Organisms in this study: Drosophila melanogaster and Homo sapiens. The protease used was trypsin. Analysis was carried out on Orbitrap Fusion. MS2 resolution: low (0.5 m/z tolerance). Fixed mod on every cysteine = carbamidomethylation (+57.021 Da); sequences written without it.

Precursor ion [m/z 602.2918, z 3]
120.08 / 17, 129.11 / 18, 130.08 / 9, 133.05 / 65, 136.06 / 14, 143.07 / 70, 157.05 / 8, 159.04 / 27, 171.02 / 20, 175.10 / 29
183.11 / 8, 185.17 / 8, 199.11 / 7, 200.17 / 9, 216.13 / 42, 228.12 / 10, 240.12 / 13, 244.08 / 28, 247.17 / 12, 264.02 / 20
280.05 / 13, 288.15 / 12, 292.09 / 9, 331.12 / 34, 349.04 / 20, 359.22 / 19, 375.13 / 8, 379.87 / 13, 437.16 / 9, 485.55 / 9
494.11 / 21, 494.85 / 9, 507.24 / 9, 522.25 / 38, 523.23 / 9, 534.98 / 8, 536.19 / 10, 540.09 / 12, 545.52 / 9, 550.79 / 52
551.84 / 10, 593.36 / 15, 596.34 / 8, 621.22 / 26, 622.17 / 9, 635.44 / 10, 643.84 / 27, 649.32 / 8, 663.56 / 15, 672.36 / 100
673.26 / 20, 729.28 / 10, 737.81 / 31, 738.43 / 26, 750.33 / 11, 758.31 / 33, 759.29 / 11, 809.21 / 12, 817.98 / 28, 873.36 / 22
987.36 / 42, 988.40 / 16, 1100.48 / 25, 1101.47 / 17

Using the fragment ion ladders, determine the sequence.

Precursor m/z 602.2918 at 3+ works out to 1803.854 Da neutral mass.

y ions in order from the C-terminus, measured from water plus a proton (19.018):
y1 175.10: +156.08 = R
y2 288.15: +113.05 = L/I
y3 359.22: +71.07 = A
y4 522.25: +163.03 = Y
y5 621.22: +98.97 = V
y6 758.31: +137.09 = H
y7 873.36: +115.05 = D
y8 987.36: +114.00 = N
y9 1100.48: +113.12 = L/I
From the last y ion to the intact peptide (MH+): 704.38 = residues not identified by this step

b-ion ladder, read starting at the N-terminus, from a single proton (1.007):
b2 171.02: +170.01 = a gap that could be A + V, or G + L/I
b3 331.12: +160.10 = C(+57.02)

The complement of y 1100.48 lies 374.27 from b 331.12: residues not identified by this step

Combined: <170.01>C<374.27>LNDHVYALR. These steps give only the mass of each gap. L stands for leucine or isoleucine, which have the same mass.

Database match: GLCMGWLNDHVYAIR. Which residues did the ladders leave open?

170.01 = GL (calculated 170.106)
374.27 = MGW (calculated 374.141)
The peptide's calculated mass is 1803.855 Da.

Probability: 99%
Peak identities: 175.10 [y1], 288.15 [y2], 359.22 [y3], 522.25 [y4], 621.22 [y5], 758.31 [y6], 379.87 [y6^2+], 873.36 [y7], 437.16 [y7^2+], 987.36 [y8], 494.11 [y8^2+], 1100.48 [y9], 550.79 [y9^2+], 643.84 [y10^2+], 672.36 [y11^2+], 737.81 [y12^2+], 817.98 [y13^2+], 171.02 [b2], 331.12 [b3], 157.05 [y1-H2O], 750.33 [b13-H2O^2+], 143.07 [a2], 596.34 [p-H2O^3+], 136.06 [imm(Y)], 159.04 [imm(W)], 523.23 [y4 isotope], 622.17 [y5 isotope], 988.40 [y8 isotope], 1101.47 [y9 isotope]